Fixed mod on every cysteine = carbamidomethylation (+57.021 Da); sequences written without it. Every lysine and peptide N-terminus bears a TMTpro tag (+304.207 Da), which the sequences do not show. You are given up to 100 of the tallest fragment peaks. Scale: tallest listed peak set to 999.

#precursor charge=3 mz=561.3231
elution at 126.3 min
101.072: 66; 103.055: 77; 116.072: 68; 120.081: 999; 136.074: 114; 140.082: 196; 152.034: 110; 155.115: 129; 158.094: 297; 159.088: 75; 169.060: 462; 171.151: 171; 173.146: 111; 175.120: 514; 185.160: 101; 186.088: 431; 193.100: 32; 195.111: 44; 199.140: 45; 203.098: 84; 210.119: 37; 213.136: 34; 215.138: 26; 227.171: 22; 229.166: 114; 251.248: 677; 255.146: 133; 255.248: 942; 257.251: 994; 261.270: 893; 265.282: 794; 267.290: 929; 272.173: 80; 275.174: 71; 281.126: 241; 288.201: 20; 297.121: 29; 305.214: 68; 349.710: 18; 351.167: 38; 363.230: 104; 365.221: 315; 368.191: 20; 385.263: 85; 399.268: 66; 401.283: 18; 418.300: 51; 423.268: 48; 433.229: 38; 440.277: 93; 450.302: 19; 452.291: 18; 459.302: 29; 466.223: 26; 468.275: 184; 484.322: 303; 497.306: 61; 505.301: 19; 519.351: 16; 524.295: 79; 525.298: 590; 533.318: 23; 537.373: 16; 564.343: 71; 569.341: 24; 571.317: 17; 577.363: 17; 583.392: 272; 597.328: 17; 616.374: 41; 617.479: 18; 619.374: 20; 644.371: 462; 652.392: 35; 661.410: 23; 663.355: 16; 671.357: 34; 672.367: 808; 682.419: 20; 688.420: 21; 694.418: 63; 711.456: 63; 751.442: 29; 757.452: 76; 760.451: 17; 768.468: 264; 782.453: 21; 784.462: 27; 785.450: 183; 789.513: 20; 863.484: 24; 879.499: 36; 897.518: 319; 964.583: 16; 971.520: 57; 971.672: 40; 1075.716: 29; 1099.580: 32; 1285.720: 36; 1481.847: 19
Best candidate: YGFIEGQVVIPR - 0.99
PTMs: only the fixed ones; Monoisotopic mass: 1680.9524 Da; Precursor error: -2.9 ppm; Matched intensity: 39%; Backbone bonds with an ion: 11 of 11; Order not shown by the fragments: none
Peak identities:
  175.120 y1
  272.173 y2
  385.263 y3
  484.322 y4
  583.392 y5
  711.456 y6
  768.468 y7
  897.518 y8
  468.275 b1
  525.298 b2
  672.367 b3
  785.450 b4
  971.520 b6
  1099.580 b7
  158.094 y1-NH3
  255.146 y2-NH3
  694.418 y6-NH3
  751.442 y7-NH3
  879.499 y8-H2O
  440.277 a1
  497.306 a2
  644.371 a3
  101.072 Imm-Q
  120.081 Imm-F
  136.074 Imm-Y
  305.214 tag ion

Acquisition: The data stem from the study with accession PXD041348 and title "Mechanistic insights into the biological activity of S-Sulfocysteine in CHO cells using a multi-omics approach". The sample is from Cricetulus griseus. Experimental condition: run type: fraction series; strain: CHO-K1 GS; material: cells; extract: tryptic peptides, high pH reversed-phase fraction; fraction: fraction 3. Protease: trypsin. Instrument for these spectra: timsTOF Pro.